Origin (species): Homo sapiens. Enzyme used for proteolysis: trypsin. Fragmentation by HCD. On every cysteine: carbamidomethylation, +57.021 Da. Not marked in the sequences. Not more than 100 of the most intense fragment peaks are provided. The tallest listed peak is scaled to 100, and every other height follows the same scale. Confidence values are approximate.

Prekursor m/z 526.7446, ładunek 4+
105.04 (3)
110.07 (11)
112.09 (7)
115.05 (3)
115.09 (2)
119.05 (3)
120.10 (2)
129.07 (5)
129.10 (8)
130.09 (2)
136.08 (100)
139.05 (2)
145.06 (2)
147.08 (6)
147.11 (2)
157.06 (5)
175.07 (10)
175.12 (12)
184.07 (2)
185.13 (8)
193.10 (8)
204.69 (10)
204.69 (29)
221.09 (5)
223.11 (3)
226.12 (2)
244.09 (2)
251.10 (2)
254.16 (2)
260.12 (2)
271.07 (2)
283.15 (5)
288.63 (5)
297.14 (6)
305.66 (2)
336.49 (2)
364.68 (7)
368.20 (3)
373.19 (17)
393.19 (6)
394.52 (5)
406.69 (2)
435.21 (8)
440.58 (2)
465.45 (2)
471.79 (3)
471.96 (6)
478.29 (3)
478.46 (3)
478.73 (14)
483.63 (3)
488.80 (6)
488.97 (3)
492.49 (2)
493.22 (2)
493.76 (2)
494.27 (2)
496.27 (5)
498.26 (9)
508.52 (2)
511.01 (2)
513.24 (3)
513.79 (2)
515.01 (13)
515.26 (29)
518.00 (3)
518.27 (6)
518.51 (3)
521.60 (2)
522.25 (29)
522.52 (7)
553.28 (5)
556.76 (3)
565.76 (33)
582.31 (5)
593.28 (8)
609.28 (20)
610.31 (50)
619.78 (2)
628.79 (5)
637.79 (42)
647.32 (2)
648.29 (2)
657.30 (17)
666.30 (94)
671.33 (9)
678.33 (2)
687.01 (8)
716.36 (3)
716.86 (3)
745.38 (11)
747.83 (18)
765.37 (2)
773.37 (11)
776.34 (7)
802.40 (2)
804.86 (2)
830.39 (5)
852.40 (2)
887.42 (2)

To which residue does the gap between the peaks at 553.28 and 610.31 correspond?
The gap comes to 57.03. The residue that fits is glycine (G), residue mass 57.02.

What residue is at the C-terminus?
It is arginine (R).

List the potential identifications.
PRNQGGYGGSSSSSSYGSGRR
Reliability: very high

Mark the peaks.
112.09 -> R-NH3 immonium; 115.05 -> int(GG); 130.09 -> y3(3+); 136.08 -> Y immonium; 145.06 -> int(GS); 147.08 -> int(SS-CO); 157.06 -> int(SS-H2O); 175.07 -> int(SS); 175.12 -> y1; 193.10 -> int(GY-CO); 221.09 -> int(GY); 223.11 -> int(SY-CO); 251.10 -> int(SY); 254.16 -> b2; 297.14 -> b6-NH3(2+); 305.66 -> b6(2+); 368.20 -> b3; 406.69 -> b8-H2O(2+); 435.21 -> y8(2+); 478.73 -> y9(2+); 496.27 -> b4; 513.24 -> y10-H2O(2+); 522.25 -> y10(2+); 553.28 -> b5; 556.76 -> y11-H2O(2+); 565.76 -> y11(2+); 582.31 -> a6; 593.28 -> b6-NH3; 609.28 -> y12(2+); 610.31 -> b6; 628.79 -> y13-H2O(2+); 637.79 -> y13(2+); 657.30 -> y14-H2O(2+); 666.30 -> y14(2+); 678.33 -> y6-NH3; 745.38 -> a7; 747.83 -> y15(2+); 765.37 -> y7-NH3; 773.37 -> b7; 776.34 -> y16(2+); 802.40 -> a8; 804.86 -> y17(2+); 830.39 -> b8; 852.40 -> y8-NH3; 887.42 -> b9

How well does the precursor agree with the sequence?
Against the calculated m/z of 526.7442, the error is +0.7 ppm.

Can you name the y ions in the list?
y1, y3, y8, y9, y10, y11, y12, y13, y14, y15, y16 and y17.

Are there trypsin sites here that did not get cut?
Yes: after R2 and R20 (2 in all).